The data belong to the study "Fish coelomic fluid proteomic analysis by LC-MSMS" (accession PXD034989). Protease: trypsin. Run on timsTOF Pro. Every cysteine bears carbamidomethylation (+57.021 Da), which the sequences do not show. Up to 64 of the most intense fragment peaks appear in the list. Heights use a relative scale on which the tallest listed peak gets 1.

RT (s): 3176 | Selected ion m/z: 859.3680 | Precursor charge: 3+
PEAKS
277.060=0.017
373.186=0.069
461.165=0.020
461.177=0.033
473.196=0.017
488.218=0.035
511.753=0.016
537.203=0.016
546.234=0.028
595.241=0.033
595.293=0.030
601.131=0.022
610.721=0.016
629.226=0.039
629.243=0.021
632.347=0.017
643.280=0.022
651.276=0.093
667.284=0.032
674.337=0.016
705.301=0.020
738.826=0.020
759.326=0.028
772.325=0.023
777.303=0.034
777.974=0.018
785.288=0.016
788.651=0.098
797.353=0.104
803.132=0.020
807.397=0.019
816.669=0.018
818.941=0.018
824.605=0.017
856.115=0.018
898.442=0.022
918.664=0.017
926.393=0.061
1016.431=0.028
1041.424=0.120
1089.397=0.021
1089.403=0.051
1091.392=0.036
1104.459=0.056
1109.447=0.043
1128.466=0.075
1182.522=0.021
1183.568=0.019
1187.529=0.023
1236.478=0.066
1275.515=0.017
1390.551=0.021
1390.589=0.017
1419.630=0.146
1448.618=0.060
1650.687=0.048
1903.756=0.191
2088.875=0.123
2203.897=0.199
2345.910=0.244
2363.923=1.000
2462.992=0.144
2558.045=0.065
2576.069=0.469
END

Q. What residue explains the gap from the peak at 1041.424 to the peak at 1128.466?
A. The match is serine (S): gap 87.042, residue mass 87.032.

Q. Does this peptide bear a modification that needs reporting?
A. No, nothing to report.

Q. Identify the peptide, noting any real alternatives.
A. LVCDGKPQCQDFSDESDCFIR (0.99)

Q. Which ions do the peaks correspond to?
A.
* 373.186 = b3
* 461.177 = int CDGK
* 488.218 = b4
* 595.293 = y4
* 651.276 = b11^2
* 759.326 = b13-18^2
* 788.651 = y19^3
* 797.353 = y6
* 898.442 = b8
* 926.393 = y7
* 1016.431 = y16^2
* 1041.424 = y8
* 1128.466 = y9
* 1275.515 = y10
* 1390.551 = y11
* 1448.618 = b12
* 1650.687 = b14
* 1903.756 = y15
* 2088.875 = y17
* 2203.897 = y18
* 2345.910 = y19-18
* 2363.923 = y19
* 2462.992 = y20
* 2576.069 = prec